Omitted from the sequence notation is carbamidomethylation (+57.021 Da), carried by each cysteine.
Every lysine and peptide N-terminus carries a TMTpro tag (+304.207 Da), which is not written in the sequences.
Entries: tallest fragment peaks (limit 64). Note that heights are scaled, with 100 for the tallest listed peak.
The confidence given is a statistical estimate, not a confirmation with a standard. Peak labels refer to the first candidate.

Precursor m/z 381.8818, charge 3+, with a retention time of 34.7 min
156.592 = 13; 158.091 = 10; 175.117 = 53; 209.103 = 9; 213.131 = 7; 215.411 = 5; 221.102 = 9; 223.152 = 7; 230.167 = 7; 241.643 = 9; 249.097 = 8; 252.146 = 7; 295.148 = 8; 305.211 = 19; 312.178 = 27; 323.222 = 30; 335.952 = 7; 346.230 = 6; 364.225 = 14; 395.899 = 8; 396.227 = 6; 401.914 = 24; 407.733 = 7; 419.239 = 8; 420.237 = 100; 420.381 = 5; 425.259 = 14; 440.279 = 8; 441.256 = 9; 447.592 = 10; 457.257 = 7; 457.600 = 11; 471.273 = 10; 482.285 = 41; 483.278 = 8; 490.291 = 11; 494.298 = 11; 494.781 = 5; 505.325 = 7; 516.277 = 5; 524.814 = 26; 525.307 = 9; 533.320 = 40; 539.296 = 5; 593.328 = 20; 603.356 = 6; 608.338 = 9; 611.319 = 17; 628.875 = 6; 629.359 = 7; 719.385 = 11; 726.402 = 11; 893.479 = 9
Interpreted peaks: 175.117 y1; 312.178 y2; 156.592 y2++; 425.259 y3; 213.131 y3++; 482.285 y4; 241.643 y4++; 611.319 y5; 420.237 b1; 533.320 b2; 719.385 b4; 158.091 y1-NH3; 295.148 y2-NH3; 505.325 a2; 305.211 cleaved tag
Rank 1: DLEGLHR
Match confidence: 99%
Elemental formula: C43[13C]7H83N13[15N]2O15 | Backbone bonds with an ion: 6 of 6 | Precursor neutral mass: 1142.624 Da

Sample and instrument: Species in the dataset: Homo sapiens and Bos taurus. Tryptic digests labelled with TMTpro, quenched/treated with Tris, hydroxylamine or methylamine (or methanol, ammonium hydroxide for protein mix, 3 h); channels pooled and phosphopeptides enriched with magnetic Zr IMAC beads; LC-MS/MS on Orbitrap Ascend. Proteolytic enzyme: trypsin. The instrument was Orbitrap Ascend, and the fragmentation method was HCD.